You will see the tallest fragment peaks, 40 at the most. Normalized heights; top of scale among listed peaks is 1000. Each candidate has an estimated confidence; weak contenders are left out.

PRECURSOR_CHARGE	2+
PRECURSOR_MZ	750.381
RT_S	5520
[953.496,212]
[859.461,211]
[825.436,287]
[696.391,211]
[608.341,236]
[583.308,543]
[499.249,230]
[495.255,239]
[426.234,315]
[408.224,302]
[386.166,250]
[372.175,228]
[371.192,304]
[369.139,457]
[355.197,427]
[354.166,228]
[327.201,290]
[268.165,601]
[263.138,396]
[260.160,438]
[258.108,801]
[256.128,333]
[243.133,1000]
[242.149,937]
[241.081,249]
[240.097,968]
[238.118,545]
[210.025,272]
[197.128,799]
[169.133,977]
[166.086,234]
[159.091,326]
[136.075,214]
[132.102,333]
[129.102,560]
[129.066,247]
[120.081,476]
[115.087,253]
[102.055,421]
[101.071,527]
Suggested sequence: GTPVASLDLEQEQL
Certainty: probable
Alternatives: nothing close
Modifications: none | Theoretical neutral mass: 1498.7515 Da | Explained intensity: 50% | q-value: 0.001 | From protein: Reticulon-3 (RTN3, O95197) | Species: Homo sapiens | Observed mass: 1498.747 Da | Termini: one end was not made by the enzyme | Residues whose order the peaks leave open: G1-P3, S6-E12
Assignments: immonium Q at 101.07, immonium E at 102.06, y(1) at 132.10, b(3)-18 at 238.12, y(2)-18 at 242.15, y(2)-17 at 243.13, b(3) at 256.13, y(2) at 260.16, internal-PVA at 268.17, a(4) at 327.20, b(4) at 355.20, y(3)-18 at 371.19, y(3)-17 at 372.18, internal-QEQ at 386.17, b(5)-18 at 408.22, b(5) at 426.23, b(6)-18 at 495.26, y(4)-18 at 499.25, internal-PVASLD at 583.31, b(7)-18 at 608.34

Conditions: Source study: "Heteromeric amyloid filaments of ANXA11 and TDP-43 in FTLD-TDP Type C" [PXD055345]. The sample derives from Homo sapiens. Sarkosyl-insoluble filaments were extracted from cortex of individuals with FTLD-TDP Type C and analysed by chymotryptic peptide mass spectrometry. The aim was to identify the proteins that make up the filaments, including ANXA11 together with TDP-43. Runs are STAGE-tip peptide fractions from two individuals. Sample conditions: material: prefrontal cortex, sarkosyl-insoluble filament extract; clinical group: FTLD-TDP type C; extract: sarkosyl-insoluble, chymotrypsin digest; fraction: 1. Digestion was done with chymotrypsin. MS instrument: Q Exactive Plus | fragmentation: HCD.